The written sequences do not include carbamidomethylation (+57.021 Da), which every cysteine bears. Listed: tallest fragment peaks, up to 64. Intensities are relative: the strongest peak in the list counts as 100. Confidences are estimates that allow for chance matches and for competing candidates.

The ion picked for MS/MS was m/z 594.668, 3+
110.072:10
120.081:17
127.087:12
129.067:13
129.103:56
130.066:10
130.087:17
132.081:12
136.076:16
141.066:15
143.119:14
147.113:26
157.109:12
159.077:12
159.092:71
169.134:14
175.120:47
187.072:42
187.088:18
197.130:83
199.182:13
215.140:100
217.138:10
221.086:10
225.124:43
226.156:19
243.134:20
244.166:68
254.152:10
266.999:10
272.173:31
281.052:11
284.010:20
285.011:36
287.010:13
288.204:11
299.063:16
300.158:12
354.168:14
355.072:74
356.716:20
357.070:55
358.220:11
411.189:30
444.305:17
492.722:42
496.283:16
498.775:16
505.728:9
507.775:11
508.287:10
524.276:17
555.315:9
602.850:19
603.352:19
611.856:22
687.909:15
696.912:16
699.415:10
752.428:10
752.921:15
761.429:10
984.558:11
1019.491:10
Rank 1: ELEGILLPSDRDRLR, 90%
PTMs: none
Matched intensity: 28%
Organism: Homo sapiens
Labelled peaks:
ion	m/z
y1 +R	175.12
y2 +L	288.20
y3 +R	444.31
y5 2+ +RD	358.22
y8 2+ +PSD	507.78
b2 +EL	243.13
y1-H2O	157.11
y8-H2O 2+	498.78
y9-H2O 2+	555.32
y10-H2O 2+	611.86
y12-H2O 2+	696.91
y13-H2O 2+	761.43
b2-H2O	225.12
b3-H2O	354.17
b4-H2O	411.19
b5-H2O	524.28
a2	215.14
LEG internal	300.16

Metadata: Material from Homo sapiens was analysed. Protein digestion was performed with trypsin. Precursors were fragmented using HCD.